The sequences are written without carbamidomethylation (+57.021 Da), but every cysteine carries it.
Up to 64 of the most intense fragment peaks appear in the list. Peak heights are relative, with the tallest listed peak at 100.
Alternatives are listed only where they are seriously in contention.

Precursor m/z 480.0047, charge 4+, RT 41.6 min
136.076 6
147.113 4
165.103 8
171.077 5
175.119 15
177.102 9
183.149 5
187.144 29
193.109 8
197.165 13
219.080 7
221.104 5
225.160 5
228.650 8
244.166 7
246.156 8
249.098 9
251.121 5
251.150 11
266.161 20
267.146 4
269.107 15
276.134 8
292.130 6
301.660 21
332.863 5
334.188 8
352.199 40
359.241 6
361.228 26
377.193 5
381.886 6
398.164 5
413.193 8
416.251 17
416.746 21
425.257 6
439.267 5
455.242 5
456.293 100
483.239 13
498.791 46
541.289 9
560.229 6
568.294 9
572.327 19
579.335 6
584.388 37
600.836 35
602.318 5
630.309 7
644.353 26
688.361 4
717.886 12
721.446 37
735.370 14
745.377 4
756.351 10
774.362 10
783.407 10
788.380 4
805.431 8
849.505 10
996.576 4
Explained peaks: [(175.119, "y1 +R"), (246.156, "y2 +A"), (359.241, "y3 +I"), (456.293, "y4 +P"), (228.650, "y4++"), (584.388, "y5 +K"), (721.446, "y6 +H"), (361.228, "y6++"), (849.505, "y7 +Q"), (425.257, "y7++"), (996.576, "y8 +F"), (498.791, "y8++"), (332.863, "y8+++"), (572.327, "y9++ +F"), (381.886, "y9+++"), (600.836, "y10++ +G"), (644.353, "y11++ +S"), (717.886, "y12++ +F"), (783.407, "y13++ +M"), (568.294, "y14+++ +H"), (352.199, "b3 +TLH"), (483.239, "b4 +M"), (630.309, "b5 +F"), (774.362, "b7 +SG"), (439.267, "y4-NH3"), (416.746, "y7-NH3++"), (334.188, "b3-H2O"), (756.351, "b7-H2O"), (187.144, "a2"), (455.242, "a4"), (602.318, "a5"), (251.150, "internal LH"), (266.161, "internal HK"), (269.107, "internal HM"), (276.134, "internal FQ"), (292.130, "internal FSG"), (413.193, "internal FQH"), (541.289, "internal FQHK")]
Candidate: TLHMFSGFFQHKPIAR (confident)
PTMs: none; Elemental formula: C90H133N25O20S; Share of listed intensity explained: 77%; Cleavages seen: 14 of 15; Protein's organism: Photorhabdus laumondii; Measured neutral mass: 1915.990 Da

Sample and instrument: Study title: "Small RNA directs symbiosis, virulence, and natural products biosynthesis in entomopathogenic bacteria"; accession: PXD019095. The sample under study is from Photorhabdus laumondii. Proteolysis: trypsin. Analysis was carried out on Q Exactive.